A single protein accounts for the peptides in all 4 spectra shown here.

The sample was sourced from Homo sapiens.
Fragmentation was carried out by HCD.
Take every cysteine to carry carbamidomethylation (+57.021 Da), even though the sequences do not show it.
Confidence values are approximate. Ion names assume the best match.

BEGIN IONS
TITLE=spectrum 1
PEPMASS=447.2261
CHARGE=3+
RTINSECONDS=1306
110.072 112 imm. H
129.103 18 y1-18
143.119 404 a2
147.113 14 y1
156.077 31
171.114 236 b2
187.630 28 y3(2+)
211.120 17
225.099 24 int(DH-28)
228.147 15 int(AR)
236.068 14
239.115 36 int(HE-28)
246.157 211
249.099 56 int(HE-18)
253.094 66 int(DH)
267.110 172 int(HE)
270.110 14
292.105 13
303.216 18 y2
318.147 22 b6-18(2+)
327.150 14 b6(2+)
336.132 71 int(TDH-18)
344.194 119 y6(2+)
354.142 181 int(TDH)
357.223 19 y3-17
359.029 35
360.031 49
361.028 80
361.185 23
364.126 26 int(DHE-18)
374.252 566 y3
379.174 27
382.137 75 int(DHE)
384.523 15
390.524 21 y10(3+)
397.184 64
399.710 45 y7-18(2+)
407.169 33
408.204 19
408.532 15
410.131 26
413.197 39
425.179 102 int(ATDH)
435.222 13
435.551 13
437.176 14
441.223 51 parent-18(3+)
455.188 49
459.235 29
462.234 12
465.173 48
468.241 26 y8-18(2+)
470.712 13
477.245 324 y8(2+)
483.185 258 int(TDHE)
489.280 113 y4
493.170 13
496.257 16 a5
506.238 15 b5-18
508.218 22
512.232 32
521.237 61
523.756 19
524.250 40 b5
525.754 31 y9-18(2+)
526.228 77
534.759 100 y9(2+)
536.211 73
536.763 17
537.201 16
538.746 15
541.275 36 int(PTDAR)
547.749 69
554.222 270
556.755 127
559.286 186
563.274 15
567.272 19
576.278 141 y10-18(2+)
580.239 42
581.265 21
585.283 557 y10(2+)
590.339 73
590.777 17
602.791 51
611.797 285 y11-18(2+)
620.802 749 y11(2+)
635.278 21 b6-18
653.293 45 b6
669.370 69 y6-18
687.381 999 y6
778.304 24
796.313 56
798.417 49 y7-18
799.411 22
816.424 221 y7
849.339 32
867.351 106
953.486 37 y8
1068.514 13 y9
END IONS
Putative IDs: {"VATDHEPTDARK": "99%"}

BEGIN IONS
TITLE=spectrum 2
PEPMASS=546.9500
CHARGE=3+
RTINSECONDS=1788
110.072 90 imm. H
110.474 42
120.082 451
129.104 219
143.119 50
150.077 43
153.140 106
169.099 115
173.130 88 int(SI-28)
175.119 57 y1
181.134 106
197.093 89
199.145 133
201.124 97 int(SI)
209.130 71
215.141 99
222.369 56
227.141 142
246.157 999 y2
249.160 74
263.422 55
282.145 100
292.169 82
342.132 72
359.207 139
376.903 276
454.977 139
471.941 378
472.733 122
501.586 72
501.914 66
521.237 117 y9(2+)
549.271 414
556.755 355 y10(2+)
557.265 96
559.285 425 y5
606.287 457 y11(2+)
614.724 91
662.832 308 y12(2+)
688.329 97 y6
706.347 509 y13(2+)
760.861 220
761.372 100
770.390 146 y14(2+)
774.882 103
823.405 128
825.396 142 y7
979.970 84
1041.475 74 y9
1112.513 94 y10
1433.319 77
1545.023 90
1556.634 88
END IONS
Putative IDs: {"VKSIVATDHEPTDAR": "90%"}

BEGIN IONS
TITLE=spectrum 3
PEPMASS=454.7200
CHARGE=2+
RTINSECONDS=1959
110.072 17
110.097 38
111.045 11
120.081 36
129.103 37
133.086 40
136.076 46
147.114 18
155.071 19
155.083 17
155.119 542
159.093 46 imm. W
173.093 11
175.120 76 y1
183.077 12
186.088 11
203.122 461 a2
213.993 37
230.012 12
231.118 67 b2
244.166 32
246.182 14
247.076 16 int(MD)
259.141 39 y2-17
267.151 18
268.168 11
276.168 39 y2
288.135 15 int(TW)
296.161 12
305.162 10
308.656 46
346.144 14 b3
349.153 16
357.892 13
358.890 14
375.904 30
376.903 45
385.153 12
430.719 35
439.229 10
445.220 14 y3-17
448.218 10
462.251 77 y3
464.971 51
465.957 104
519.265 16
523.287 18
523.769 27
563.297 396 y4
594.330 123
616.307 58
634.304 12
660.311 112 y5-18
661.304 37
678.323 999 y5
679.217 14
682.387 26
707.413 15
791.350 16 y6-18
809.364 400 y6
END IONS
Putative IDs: {"VMDTWTR": "99%"}

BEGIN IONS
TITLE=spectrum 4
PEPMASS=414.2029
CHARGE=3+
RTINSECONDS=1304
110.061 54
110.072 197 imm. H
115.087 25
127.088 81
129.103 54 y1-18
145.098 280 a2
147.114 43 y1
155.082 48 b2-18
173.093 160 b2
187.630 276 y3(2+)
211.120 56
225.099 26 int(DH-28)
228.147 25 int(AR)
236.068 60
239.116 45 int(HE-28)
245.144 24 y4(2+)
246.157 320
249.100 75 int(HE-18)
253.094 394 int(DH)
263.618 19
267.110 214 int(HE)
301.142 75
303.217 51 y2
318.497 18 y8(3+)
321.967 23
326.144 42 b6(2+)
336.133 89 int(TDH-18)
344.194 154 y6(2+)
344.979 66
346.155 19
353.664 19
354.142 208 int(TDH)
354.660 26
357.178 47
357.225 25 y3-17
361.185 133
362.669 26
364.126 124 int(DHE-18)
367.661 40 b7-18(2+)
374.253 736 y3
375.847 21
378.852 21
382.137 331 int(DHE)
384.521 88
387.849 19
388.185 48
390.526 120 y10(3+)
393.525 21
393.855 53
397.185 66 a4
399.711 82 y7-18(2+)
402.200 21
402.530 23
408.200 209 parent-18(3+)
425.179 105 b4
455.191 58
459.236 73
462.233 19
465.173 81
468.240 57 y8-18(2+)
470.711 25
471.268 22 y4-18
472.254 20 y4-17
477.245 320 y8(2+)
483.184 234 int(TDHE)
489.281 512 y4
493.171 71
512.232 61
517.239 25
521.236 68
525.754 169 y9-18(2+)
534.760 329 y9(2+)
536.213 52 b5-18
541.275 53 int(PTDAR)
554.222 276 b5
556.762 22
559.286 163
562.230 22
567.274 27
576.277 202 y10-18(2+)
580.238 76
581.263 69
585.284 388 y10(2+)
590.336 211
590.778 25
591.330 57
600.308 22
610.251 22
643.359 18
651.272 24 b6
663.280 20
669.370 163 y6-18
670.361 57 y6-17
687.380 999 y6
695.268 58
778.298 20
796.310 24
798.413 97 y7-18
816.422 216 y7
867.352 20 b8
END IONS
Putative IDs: {"ATDHEPTDARK": "99%"}

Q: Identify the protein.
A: Glutamyl aminopeptidase (ENPEP, Q07075).

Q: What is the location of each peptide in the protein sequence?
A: VKSIVATDHEPTDAR (214-228), VATDHEPTDARK (218-229), ATDHEPTDARK (219-229), VMDTWTR (534-540).

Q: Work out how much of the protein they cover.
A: Coverage 2% (23/957 residues).